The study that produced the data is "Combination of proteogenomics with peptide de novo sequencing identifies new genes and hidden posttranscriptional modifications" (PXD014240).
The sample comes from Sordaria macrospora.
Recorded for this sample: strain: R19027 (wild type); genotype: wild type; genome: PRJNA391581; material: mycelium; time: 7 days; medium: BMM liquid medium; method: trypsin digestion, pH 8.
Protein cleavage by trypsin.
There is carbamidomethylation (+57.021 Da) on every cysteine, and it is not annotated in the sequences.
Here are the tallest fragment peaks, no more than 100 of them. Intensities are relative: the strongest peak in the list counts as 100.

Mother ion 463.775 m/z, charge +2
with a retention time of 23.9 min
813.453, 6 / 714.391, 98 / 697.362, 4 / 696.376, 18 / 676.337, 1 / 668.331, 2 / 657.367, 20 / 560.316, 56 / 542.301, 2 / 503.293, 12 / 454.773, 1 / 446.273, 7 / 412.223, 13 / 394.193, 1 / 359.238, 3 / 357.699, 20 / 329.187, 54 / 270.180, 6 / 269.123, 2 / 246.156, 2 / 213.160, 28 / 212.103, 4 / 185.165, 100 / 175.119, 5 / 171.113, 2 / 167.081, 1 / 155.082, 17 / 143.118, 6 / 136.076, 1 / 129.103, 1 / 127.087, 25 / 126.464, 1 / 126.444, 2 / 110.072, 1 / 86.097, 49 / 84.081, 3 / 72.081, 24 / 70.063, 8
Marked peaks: y1 +R (175.119) | y2 +A (246.156) | y3 +L (359.238) | y4 +S (446.273) | y5 +G (503.293) | y6 +G (560.316) | y7 +P (657.367) | y7²⁺ (329.187) | y8 +G (714.391) | y8²⁺ (357.699) | y9 +V (813.453) | b2 +LV (213.160) | b3 +G (270.180) | y6-H2O (542.301) | y8-H2O (696.376) | y8-NH3 (697.362) | a2 (185.165) | parent-H2O²⁺ (454.773) | GP-CO internal (127.087) | GP internal (155.082) | GPG internal (212.103) | GPGG internal (269.123) | imm. P (70.063) | imm. V (72.081) | imm. L/I (86.097)
Best candidate: LVGPGGSLAR - almost certain
Mods: none | Elemental formula: C40H71N13O12 | Calculated mass: 925.5345 Da | Matched intensity: 94% | Bonds covered: 9 of 9 | Protein match: Probable vacuolar protein sorting-associated protein 16 homolog (SMACR_00085, A0A8S8ZK09) | Species: Sordaria macrospora | Residues whose order the peaks leave open: none